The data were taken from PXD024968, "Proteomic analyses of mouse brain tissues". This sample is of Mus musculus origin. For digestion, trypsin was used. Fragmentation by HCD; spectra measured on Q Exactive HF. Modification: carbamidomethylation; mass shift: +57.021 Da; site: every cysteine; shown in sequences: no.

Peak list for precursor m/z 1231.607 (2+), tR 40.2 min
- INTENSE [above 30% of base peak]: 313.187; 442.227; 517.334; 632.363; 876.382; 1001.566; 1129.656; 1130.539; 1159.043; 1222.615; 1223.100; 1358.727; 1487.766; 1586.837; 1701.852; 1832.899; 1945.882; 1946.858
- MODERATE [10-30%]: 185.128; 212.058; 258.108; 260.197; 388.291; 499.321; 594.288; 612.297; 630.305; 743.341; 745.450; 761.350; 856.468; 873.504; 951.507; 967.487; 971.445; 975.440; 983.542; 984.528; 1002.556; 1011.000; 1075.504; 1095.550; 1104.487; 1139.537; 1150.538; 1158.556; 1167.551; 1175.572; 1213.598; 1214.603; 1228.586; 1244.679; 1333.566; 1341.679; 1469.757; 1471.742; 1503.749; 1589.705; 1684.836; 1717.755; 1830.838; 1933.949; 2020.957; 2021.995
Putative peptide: LAQESTMDVENDKQQLDEKLK, near certain
Mods: none | Elemental formula: C102H172N28O40S | Calculated mass: 2461.2006 Da | Backbone bonds with an ion: 19 of 20 | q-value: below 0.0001 | Protein's organism: Mus musculus | Observed mass: 2461.199 Da | Order not fixed by the main ion series: L1-A2
Fragment ions: 260.197 y(2) +LK; 388.291 y(3) +K; 517.334 y(4) +E; 632.363 y(5) +D; 745.450 y(6) +L; 873.504 y(7) +Q; 1001.566 y(8) +Q; 1129.656 y(9) +K; 1244.679 y(10) +D; 1358.727 y(11) +N; 1487.766 y(12) +E; 1586.837 y(13) +V; 1701.852 y(14) +D; 1832.899 y(15) +M; 1933.949 y(16) +T; 967.487 y(16) 2+; 2020.957 y(17) +S; 1011.000 y(17) 2+; 1075.504 y(18) 2+ +E; 1139.537 y(19) 2+ +Q; 185.128 b(2) +LA; 313.187 b(3) +Q; 442.227 b(4) +E; 630.305 b(6) +ST; 761.350 b(7) +M; 876.382 b(8) +D; 975.440 b(9) +V; 1104.487 b(10) +E; 1333.566 b(12) +ND; 1589.705 b(14) +KQ; 1717.755 b(15) +Q; 1830.838 b(16) +L; 1945.882 b(17) +D; 1158.556 b(20) 2+ +EKL; 499.321 y(4)-H2O; 856.468 y(7)-NH3; 983.542 y(8)-H2O; 984.528 y(8)-NH3; 1341.679 y(11)-NH3; 1469.757 y(12)-H2O; 1684.836 y(14)-NH3; 1130.539 y(19)-H2O 2+; 612.297 b(6)-H2O; 743.341 b(7)-H2O; 1222.615 precursor-H2O 2+; 1223.100 precursor-NH3 2+; 258.108 internal-QE